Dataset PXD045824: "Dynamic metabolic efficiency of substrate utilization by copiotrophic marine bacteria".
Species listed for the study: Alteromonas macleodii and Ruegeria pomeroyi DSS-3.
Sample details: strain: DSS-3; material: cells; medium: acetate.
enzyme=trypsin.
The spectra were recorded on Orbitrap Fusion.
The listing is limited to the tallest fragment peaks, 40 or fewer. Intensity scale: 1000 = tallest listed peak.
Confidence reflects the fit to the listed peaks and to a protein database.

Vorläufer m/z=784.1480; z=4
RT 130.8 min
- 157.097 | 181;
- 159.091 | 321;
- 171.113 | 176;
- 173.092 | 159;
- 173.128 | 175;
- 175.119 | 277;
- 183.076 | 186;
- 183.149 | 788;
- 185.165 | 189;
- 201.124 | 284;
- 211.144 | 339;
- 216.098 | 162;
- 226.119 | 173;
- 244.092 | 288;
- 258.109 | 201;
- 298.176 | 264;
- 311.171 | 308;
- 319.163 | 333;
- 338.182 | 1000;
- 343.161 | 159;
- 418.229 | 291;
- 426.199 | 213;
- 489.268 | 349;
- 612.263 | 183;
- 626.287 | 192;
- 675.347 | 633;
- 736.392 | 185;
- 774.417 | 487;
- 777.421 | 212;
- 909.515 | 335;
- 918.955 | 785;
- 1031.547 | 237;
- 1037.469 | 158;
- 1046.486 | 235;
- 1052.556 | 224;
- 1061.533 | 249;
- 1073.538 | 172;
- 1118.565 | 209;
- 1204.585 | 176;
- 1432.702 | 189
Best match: EAGVSLVNEIGLDPGIDHLMAHELVADYR, probability 0.90
Mods: none; Explained intensity: 32%; Backbone bonds with an ion: 8 of 28; From protein: Saccharopine dehydrogenase, putative (SPO3309, Q5LNA3); Protein's organism: Ruegeria pomeroyi; Order not fixed by the main ion series: E1-G3, V4-I10, G11-D13, P14-L19, A21-E23, L24-D27
Interpreted peaks:
173.092  a2
175.119  y1
183.076  b2-H2O
258.109  b3
338.182  y2
343.161  internal VNE
426.199  b5-H2O
736.392  y6
918.955  y16++
1061.533  y19++
1073.538  y9
1204.585  y10
Another precursor seems to contribute: GVPISPFDGHGQPYHIAGSDASGIVWAVGDK, charge 4, m/z 784.39; its peaks: b2 157.097, y3 319.163, y4 418.229, y5 489.268, y6 675.347, y7 774.417, y10 1031.547, y15 1432.702